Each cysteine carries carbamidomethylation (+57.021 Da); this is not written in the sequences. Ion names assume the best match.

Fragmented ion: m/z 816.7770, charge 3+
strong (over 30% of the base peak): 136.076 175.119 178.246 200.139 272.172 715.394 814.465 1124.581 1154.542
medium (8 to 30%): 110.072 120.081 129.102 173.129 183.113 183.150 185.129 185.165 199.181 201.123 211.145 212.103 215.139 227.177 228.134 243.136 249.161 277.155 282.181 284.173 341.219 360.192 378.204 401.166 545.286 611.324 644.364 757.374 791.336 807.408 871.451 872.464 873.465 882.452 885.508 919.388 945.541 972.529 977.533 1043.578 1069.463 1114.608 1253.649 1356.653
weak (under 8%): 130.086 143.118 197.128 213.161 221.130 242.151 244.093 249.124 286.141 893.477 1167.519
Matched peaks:
175.119  y1 +R
545.286  y5
644.364  y6 +V
715.394  y7 +A
814.465  y8 +V
885.508  y9 +A
972.529  y10 +S
1043.578  y11 +A
1114.608  y12 +A
242.151  b3 +AGL
882.452  b9
1124.581  b11 +LE
611.324  b12 2+ +P
977.533  b10-H2O
282.181  int. PIA
341.219  int. AVAV
110.072  imm H
Best match: AGLAMHSLTLEPIAASAVAVPAAMR
Estimated confidence: 0.99
Precursor error: +2.6 ppm | Explained intensity: 30% | Bond coverage: 13 of 24 | Order not shown by the fragments: A1-L3, A4-T9, L10-E11, P21-M24

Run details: The sample derives from Moorella thermoacetica ATCC 39073. The sample: strain: ATCC 39073. Protease: trypsin. Tandem mass spectra were obtained on Orbitrap Fusion Lumos by means of HCD fragmentation.